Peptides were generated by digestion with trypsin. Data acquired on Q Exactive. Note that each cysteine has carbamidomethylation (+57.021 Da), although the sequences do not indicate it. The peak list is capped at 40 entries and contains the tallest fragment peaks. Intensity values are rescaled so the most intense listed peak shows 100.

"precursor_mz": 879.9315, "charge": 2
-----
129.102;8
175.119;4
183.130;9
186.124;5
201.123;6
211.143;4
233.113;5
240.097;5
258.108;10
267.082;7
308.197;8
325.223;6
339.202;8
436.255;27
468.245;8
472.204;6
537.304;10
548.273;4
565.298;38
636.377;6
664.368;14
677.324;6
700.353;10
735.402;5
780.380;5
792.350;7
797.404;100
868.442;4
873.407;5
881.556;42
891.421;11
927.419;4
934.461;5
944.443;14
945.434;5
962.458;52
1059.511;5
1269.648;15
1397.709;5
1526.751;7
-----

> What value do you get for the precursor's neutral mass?
Neutral mass = 2 × (m/z − 1.00728) = 1757.848 Da.

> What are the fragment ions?
233.113 -> y2 +VD | 700.353 -> y6 | 797.404 -> y7 +P | 868.442 -> y8 +A | 186.124 -> b2 +GK | 677.324 -> b6 | 792.350 -> b7 +D | 891.421 -> b8 +V | 962.458 -> b9 +A | 1059.511 -> b10 +P | 1269.648 -> b12 +PL | 1397.709 -> b13 +Q | 1526.751 -> b14 +E | 472.204 -> y4-H2O | 780.380 -> y7-NH3 | 873.407 -> b8-H2O | 944.443 -> b9-H2O | 945.434 -> b9-NH3 | 934.461 -> a9 | 211.143 -> int PL | 240.097 -> int QE-H2O | 258.108 -> int QE | 308.197 -> int PPL | 339.202 -> int PLQ | 436.255 -> int PPLQ | 468.245 -> int PLQE | 565.298 -> int PPLQE | 664.368 -> int PPLQEV

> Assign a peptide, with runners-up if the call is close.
{"GKFTNEDVAPPLQEVD": "secure"}

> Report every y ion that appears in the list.
y2, y6, y7 and y8.

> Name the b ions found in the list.
b2, b6, b7, b8, b9, b10, b12, b13 and b14.

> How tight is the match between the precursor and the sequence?
The calculated m/z is 879.9309, so the error is +0.7 ppm.